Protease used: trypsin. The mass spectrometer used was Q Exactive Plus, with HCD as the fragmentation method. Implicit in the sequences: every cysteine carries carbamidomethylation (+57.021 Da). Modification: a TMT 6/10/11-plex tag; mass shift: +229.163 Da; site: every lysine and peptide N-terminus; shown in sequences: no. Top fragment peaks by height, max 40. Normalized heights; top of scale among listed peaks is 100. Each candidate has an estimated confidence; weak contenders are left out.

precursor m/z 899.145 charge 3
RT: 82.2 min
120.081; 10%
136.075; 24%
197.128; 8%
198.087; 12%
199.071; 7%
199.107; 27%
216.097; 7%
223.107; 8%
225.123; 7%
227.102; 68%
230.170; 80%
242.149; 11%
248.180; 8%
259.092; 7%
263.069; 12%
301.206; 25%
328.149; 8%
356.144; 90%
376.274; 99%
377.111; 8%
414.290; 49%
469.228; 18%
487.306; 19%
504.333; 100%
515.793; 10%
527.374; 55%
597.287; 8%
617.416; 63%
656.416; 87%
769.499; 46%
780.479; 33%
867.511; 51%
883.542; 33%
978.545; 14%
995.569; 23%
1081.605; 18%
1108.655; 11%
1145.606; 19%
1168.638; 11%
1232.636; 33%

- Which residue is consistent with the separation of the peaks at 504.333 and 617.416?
  With a residue mass of 113.084, leucine or isoleucine (L/I) matches the gap of 113.083.

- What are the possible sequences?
  ALIELNM[Oxidation]DSPEELQSYIQK
Probability: 0.99

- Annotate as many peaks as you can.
  imm Y = 136.075; internal-QS-H2O = 198.087; internal-PE-CO = 199.107; internal-QS = 216.097; internal-PE = 227.102; tag ion = 230.170; internal-LQ = 242.149; internal-EE = 259.092; internal-M[Oxidation]D = 263.069; b1 = 301.206; internal-PEE = 356.144; y1 = 376.274; internal-NM[Oxidation]D = 377.111; b2 = 414.290; internal-PEEL = 469.228; y2-NH3 = 487.306; y2 = 504.333; b3 = 527.374; internal-PEELQ = 597.287; y3 = 617.416; b4 = 656.416; b5 = 769.499; y4 = 780.479; y5 = 867.511; b6 = 883.542; y6-NH3 = 978.545; y6 = 995.569; b8-CH4SO = 1081.605; y7 = 1108.655; b8 = 1145.606; b9-CH4SO = 1168.638; b9 = 1232.636

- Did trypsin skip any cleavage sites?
  Count: 0.

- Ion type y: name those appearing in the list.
  y1, y2, y3, y4, y5, y6 and y7.